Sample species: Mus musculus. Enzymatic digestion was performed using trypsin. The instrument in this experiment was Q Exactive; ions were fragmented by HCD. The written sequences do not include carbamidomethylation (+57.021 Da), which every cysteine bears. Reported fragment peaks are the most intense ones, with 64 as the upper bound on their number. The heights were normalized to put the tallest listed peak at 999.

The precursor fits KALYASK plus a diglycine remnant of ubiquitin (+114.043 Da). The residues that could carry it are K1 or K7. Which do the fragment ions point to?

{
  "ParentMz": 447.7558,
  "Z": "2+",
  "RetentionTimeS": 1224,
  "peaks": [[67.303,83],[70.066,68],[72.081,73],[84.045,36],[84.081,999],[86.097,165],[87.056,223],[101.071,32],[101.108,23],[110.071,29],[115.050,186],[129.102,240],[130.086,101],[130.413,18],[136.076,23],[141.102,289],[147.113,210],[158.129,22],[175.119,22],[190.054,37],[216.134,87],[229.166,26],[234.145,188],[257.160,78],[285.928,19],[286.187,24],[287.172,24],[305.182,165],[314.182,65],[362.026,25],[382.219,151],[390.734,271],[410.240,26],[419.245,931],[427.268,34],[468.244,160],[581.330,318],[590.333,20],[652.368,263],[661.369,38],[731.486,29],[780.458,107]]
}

The site that agrees with y1 at 147.113, y5 at 581.330 and y6 at 652.368 is K1 and not K7. The site is K1, that is, K(+114.04)ALYASK.

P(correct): 99%
Identified fragments:
m/z 84.081: imm(K-NH3)
m/z 86.097: imm(L/I)
m/z 101.108: imm(K)
m/z 129.102: y1-H2O
m/z 130.086: y1-NH3
m/z 136.076: imm(Y)
m/z 147.113: y1
m/z 216.134: y2-H2O
m/z 234.145: y2
m/z 286.187: a2
m/z 287.172: y3-H2O
m/z 305.182: y3
m/z 314.182: b2
m/z 410.240: b3-NH3
m/z 427.268: b3
m/z 468.244: y4
m/z 581.330: y5
m/z 590.333: b4
m/z 652.368: y6
m/z 661.369: b5